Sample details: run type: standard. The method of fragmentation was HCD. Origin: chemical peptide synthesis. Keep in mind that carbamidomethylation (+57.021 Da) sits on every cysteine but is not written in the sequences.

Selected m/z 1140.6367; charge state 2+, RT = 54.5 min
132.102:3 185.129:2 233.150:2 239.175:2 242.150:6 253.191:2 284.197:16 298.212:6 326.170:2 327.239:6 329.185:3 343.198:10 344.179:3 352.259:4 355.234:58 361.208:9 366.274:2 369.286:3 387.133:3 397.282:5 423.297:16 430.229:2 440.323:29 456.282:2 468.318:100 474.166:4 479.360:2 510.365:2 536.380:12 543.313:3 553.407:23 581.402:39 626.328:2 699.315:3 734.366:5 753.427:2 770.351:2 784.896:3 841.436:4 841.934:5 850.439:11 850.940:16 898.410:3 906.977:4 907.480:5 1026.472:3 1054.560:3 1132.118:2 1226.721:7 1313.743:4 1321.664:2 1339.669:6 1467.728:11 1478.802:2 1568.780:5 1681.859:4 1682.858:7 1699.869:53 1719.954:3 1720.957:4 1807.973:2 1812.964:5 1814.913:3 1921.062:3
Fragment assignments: [(132.102, "y1"), (233.150, "y2"), (361.208, "y3"), (1226.721, "y11"), (1313.743, "y12"), (1699.869, "y15"), (850.439, "y15++"), (1812.964, "y16"), (906.977, "y16++"), (284.197, "b3"), (355.234, "b4"), (468.318, "b5"), (581.402, "b6"), (1054.560, "b10"), (1478.802, "b14"), (1719.954, "b16"), (343.198, "y3-H2O"), (344.179, "y3-NH3"), (456.282, "y4-H2O"), (543.313, "y5-H2O"), (1681.859, "y15-H2O"), (841.436, "y15-H2O++"), (327.239, "a4"), (440.323, "a5"), (553.407, "a6"), (1132.118, "p-NH3++"), (185.129, "internal IA"), (242.150, "internal QL"), (298.212, "internal LIA"), (387.133, "internal PCE"), (430.229, "internal SLQT"), (474.166, "internal PCES"), (699.315, "internal PCESPK"), (841.934, "y15-H2O++ iso1"), (850.940, "y15++ iso1"), (907.480, "y16++ iso1"), (1682.858, "y15-H2O iso1"), (1720.957, "b16 iso1")]
Rank 1: GLIALLPCESPKAQQLSLQTL
P(correct): 99%
Modified residues: only the fixed ones
Molecular formula: C101H174N26O31S
Mass error: +1.3 ppm
Intensity explained: 81%
Bond coverage: 11 of 20
Measured neutral mass: 2279.259 Da
Order not fixed by the main ion series: G1-I3, P7-E9, P11-Q14, Q15-L16, S17-L18